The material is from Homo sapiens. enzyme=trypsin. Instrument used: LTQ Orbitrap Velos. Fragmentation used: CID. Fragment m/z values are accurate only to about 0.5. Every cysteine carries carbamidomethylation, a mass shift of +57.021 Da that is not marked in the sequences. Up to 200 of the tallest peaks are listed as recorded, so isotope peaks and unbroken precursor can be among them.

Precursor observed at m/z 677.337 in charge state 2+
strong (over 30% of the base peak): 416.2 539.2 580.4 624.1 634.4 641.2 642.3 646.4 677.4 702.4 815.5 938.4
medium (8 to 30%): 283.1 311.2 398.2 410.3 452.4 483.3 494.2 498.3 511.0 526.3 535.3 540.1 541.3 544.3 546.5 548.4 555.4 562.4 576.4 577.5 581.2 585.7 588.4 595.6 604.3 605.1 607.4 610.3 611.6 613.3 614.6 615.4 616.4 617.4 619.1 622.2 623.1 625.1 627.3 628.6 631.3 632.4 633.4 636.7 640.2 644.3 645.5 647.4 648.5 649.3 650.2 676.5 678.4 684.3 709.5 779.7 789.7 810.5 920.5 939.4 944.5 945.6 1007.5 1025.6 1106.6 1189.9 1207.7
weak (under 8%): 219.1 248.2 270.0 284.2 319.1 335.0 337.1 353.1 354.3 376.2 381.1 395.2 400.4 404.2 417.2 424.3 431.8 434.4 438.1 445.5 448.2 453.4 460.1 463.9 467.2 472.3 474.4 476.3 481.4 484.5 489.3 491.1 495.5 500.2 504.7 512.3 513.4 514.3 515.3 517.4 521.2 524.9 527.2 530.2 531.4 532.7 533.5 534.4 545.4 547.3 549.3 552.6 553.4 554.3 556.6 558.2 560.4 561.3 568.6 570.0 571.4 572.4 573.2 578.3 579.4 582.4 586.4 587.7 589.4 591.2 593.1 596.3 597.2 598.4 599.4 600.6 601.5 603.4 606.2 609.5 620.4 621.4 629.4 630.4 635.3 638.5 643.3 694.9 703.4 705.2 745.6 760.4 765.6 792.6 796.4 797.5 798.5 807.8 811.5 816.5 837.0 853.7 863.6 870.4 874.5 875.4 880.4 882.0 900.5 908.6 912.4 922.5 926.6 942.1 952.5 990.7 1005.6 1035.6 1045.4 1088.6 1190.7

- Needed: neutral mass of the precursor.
  The expression (m/z − 1.00728) × 2 evaluates to 1352.659 Da.

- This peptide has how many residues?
  12 amino acid residues.

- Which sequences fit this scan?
  YFVELGTQPATQ (prob. 0.99)

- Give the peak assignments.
  938.4 → b(8)
416.2 → y(4)
702.4 → y(7)
815.5 → y(8)
634.4 → b(5)-18
539.2 → b(4)
810.5 → b(7)
544.3 → y(5)
645.5 → y(6)
944.5 → y(9)
526.3 → y(5)-18
920.5 → b(8)-18
1106.6 → b(10)
398.2 → y(4)-18
540.1 → b(4) M+1
709.5 → b(6)
1207.7 → b(11)
945.6 → y(9) M+1
311.2 → b(2)
939.4 → b(8) M+1
283.1 → a(2)
410.3 → b(3)
627.3 → y(6)-18
1025.6 → y(10)-18
545.4 → y(5) M+1
811.5 → b(7) M+1
798.5 → y(8)-17
635.3 → b(5)-18 M+1
1088.6 → b(10)-18
703.4 → y(7) M+1
816.5 → y(8) M+1
417.2 → y(4) M+1
319.1 → y(3)
1035.6 → b(9)
248.2 → y(2)